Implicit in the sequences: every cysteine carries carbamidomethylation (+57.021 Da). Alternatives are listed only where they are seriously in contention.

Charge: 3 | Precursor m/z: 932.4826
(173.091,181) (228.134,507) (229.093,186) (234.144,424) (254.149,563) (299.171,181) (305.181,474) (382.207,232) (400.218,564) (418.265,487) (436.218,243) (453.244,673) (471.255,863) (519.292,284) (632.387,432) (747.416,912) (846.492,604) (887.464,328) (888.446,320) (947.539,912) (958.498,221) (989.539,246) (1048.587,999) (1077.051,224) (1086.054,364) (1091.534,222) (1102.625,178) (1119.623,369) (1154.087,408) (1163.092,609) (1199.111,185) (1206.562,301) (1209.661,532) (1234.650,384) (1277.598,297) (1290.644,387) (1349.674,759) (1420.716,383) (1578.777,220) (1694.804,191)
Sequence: ATVQAPGPPGLLDGTADDATTVDTLLASK
Reliability: 99%
Alternatives: none close
PTMs: none
Chemical formula: C120H199N31O45
Theoretical neutral mass: 2794.4236 Da
Error: +0.8 ppm
Explained intensity: 77%
Taxon: Homo sapiens
Order not fixed by the main ion series: A1-T2, V3-Q4, P6-G7, P8-L11, G14-T15, D23-L25, S28-K29
Fragment ions: 173.09 [b2] | 228.13 [VQ internal] | 234.14 [y2] | 254.15 [b3-H2O] | 299.17 [VQA internal] | 305.18 [y3] | 382.21 [b4-H2O] | 400.22 [b4] | 418.27 [y4] | 453.24 [b5-H2O] | 471.26 [b5] | 519.29 [PGPPGL internal] | 747.42 [y7] | 846.49 [y8] | 947.54 [y9] | 989.54 [b11] | 1048.59 [y10] | 1077.05 [y22-H2O(2+)] | 1086.05 [y22(2+)] | 1102.63 [b12] | 1119.62 [y11] | 1154.09 [y24-H2O(2+)] | 1163.09 [y24(2+)] | 1234.65 [y12] | 1349.67 [y13] | 1420.72 [y14] | 1578.78 [y16]

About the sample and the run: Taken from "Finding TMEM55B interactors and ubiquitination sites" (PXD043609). The specimen is from Homo sapiens. Sample conditions: strain: U2OS; material: cells; genotype: overexpression of TMEM55B-GFP; extract: GFP immunoprecipitation, gel bands. The digesting enzyme was trypsin. Peptides were fragmented with HCD and the spectra were recorded on Orbitrap Fusion Lumos.